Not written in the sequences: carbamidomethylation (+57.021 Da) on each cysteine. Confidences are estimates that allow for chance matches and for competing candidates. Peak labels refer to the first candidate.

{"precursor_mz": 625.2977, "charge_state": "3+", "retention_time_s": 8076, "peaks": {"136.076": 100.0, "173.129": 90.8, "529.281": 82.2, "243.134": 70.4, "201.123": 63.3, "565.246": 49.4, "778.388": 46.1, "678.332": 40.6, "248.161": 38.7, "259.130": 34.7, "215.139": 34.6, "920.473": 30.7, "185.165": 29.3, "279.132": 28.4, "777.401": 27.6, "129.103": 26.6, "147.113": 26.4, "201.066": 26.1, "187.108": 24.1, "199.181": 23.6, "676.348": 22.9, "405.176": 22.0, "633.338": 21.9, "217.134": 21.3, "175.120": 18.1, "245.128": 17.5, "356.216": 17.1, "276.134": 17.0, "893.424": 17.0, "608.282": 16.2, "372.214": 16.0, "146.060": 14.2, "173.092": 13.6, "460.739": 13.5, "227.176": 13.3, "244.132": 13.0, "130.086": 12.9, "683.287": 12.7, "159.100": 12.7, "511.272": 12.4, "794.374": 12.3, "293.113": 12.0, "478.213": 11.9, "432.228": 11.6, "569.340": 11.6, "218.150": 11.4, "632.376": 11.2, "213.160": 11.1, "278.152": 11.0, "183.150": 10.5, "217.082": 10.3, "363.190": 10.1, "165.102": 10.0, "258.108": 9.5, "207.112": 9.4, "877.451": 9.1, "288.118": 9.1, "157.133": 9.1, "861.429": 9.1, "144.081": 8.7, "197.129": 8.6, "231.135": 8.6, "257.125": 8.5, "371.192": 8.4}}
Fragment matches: y1 = 147.113, y2 = 248.161, y3 = 363.190, y4 = 478.213, y5 = 565.246, y6 = 678.332, y7 = 777.401, b2 = 276.134, b3 = 405.176, y1-H2O = 129.103, y1-NH3 = 130.086, y2-NH3 = 231.135, y3-H2O++ = 173.092, int SEA = 288.118, int QEI = 371.192, Y immonium = 136.076
Matches:
- FQEISEAYEVLSDDTK (confidence 99%)
Elemental formula: C82H124N18O32 | Theoretical neutral mass: 1872.8629 Da | Share of listed intensity explained: 29% | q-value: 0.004 | Protein: DnaJ homolog dnj-10 (dnj-10, Q8TA83) | Residues: 85-100 | Taxon: Caenorhabditis elegans | Neutral mass: 1872.871 Da | Order not fixed by the main ion series: F1-Q2, I4-E9

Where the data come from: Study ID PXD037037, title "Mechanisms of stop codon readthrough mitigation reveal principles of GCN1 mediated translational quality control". Species listed for the study: Caenorhabditis elegans and Homo sapiens. Protease used: trypsin. Fragmentation by HCD; spectra measured on Q Exactive HF.